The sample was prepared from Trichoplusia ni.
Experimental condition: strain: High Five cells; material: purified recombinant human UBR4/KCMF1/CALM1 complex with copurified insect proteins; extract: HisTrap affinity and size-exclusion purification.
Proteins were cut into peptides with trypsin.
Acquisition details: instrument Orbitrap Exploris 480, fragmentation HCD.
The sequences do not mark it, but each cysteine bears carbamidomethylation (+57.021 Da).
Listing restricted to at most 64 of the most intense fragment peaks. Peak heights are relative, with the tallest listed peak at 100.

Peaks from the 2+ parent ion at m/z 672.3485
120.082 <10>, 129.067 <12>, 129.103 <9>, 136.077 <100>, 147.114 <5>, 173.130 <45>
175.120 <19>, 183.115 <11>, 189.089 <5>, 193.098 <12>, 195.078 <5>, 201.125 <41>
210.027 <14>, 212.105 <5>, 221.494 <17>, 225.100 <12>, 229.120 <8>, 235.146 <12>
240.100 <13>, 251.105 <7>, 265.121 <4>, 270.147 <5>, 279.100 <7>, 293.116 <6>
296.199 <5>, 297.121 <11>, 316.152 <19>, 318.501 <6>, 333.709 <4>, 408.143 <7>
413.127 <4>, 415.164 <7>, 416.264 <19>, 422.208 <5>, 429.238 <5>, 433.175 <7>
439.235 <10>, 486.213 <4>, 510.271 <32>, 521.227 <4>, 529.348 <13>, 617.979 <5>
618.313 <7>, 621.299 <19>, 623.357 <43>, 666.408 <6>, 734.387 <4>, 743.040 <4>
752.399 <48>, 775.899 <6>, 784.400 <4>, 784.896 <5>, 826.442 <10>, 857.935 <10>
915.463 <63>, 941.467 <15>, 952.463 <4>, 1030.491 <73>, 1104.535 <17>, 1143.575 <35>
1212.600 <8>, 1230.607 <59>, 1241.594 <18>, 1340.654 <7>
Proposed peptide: ISLDYEIATYR
Certainty: 0.99
Mods: none
Formula: C61H94N14O20
Calculated mass: 1342.6769 Da
Precursor mass error: +4.1 ppm
Intensity explained: 66%
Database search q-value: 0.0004
Measured neutral mass: 1342.682 Da
Residues whose order the peaks leave open: T9-Y10
Peak labels: 136.077 -> Y immonium, 1030.491 -> y8, 915.463 -> y7, 1230.607 -> y10, 752.399 -> y6, 173.130 -> a2, 623.357 -> y5, 201.125 -> b2, 1143.575 -> y9, 510.271 -> y4, 316.152 -> int SLD, 175.120 -> y1, 183.115 -> b2-18, 439.235 -> y3, 229.120 -> int LD, 1212.600 -> y10-18, 251.105 -> int DY-28, 408.143 -> int DYE, 279.100 -> int DY, 293.116 -> int YE, 296.199 -> b3-18, 429.238 -> b4, 422.208 -> y3-17, 265.121 -> int TY, 521.227 -> int LDYE, 734.387 -> y6-18